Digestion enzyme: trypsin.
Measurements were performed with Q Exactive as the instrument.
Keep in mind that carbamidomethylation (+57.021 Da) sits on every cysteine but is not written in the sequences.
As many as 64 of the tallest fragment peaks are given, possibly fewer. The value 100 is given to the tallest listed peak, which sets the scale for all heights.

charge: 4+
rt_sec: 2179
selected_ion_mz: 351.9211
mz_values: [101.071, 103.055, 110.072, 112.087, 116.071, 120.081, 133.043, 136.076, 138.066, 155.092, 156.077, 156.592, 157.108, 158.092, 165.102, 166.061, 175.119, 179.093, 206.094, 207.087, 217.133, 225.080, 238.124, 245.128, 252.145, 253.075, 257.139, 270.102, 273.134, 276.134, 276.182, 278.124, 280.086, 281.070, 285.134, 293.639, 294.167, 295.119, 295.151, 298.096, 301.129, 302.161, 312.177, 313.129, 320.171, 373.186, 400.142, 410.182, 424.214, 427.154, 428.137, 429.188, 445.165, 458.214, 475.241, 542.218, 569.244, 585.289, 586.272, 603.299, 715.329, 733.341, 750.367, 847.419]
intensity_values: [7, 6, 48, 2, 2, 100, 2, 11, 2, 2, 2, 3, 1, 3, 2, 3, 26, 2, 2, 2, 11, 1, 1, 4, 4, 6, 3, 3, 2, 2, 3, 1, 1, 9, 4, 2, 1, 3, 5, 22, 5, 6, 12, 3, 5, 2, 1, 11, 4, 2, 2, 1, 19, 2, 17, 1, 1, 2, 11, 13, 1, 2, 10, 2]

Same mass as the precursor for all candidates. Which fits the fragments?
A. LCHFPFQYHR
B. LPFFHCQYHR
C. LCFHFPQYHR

(A)

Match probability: 0.99
Annotation:
imm F: 120.081
imm H: 110.072
y1: 175.119
int. CH: 298.096
int. CHF: 445.165
y3: 475.241
y4: 603.299
y2: 312.177
imm Y: 136.076
int. FP-CO: 217.133
y4-NH3: 586.272
y5: 750.367
imm Q: 101.071
int. YH: 301.129
y2-NH3: 295.151
int. FP: 245.128
y6(2+): 424.214
int. HF: 285.134
y2(2+): 156.592
y1-NH3: 158.092
int. HF-CO: 257.139
int. CH-CO: 270.102
imm R-NH3: 112.087
y5-NH3: 733.341
int. PFQ: 373.186
int. FQ: 276.134
y4-H2O: 585.289
y3-NH3: 458.214
y4-NH3(2+): 293.639
imm C(cam): 133.043
y6: 847.419
int. YH-CO: 273.134
b3(2+): 206.094
int. QYH: 429.188
y2-H2O: 294.167
y3(2+): 238.124
int. CHFP: 542.218
y1-H2O: 157.108